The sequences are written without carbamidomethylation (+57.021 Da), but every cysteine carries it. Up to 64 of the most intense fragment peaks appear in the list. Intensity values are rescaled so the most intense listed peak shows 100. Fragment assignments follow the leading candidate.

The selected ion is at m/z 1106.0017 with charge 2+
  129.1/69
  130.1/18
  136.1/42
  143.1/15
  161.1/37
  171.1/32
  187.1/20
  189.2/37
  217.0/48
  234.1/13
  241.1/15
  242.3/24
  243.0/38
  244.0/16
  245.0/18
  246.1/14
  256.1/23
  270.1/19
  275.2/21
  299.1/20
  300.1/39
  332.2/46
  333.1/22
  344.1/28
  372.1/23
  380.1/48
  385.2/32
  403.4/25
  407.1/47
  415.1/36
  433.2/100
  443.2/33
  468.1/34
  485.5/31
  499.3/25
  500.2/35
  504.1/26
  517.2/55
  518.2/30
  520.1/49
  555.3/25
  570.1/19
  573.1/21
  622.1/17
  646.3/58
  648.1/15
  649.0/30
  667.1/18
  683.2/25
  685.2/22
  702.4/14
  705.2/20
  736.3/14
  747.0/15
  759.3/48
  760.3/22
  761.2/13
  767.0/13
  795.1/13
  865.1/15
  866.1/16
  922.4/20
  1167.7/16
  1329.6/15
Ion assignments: y1-H2O at 129.1, imm(Y) at 136.1, a2 at 161.1, b2-H2O at 171.1, b2 at 189.2, y2 at 275.2, b3-H2O at 300.1, b4-H2O at 415.1, b4 at 433.2, b5 at 504.1, y4 at 517.2, b6-H2O at 573.1, y5 at 646.3, y6 at 759.3, y6 13C at 760.3, b8-H2O at 865.1, y7 at 922.4
Match: TSEDASEYYENYIEELKK
Confidence: probable, 90%
Modified residues: none; Precursor mass error: -0.7 ppm; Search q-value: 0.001; Measured neutral mass: 2209.989 Da

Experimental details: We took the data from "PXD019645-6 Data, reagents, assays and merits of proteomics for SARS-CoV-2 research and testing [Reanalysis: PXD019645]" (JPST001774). Digestion was done with trypsin. The instrument was Orbitrap Fusion Lumos. Fragment m/z values are accurate only to about 0.5.